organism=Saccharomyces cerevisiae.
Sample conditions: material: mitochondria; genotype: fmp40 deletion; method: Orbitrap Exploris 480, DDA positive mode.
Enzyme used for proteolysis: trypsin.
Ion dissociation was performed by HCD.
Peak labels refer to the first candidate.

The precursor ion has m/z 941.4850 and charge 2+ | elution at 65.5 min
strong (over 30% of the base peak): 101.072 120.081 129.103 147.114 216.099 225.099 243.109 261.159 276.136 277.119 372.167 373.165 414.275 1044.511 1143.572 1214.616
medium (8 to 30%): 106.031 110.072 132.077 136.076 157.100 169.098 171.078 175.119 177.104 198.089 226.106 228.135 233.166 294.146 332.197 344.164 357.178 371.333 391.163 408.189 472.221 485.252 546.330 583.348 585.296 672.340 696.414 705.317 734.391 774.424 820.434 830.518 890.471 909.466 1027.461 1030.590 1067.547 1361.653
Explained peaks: 294.15 -> y2, 408.19 -> y3, 216.10 -> b2, 344.16 -> b3, 472.22 -> b4, 585.30 -> b5, 672.34 -> b6, 1044.51 -> b9, 1143.57 -> b10, 1214.62 -> b11, 1361.65 -> b12, 276.14 -> y2-H2O, 277.12 -> y2-NH3, 391.16 -> y3-NH3, 198.09 -> b2-H2O, 1027.46 -> b9-NH3, 332.20 -> int(AFI), 101.07 -> imm(Q), 120.08 -> imm(F)
Interpretation: NTQQLSDKEVAFINQF - very likely
Chemical formula: C83H128N22O28
Calculated mass: 1880.9268 Da
Error: +15.2 ppm
Intensity explained: 38%
Bond coverage: 11 of 15
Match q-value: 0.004
Taxon: Saccharomyces cerevisiae
Precursor neutral mass: 1880.955 Da
Termini: one end was not made by the enzyme
Residues whose order the peaks leave open: N1-T2, D7-E9, Q15-F16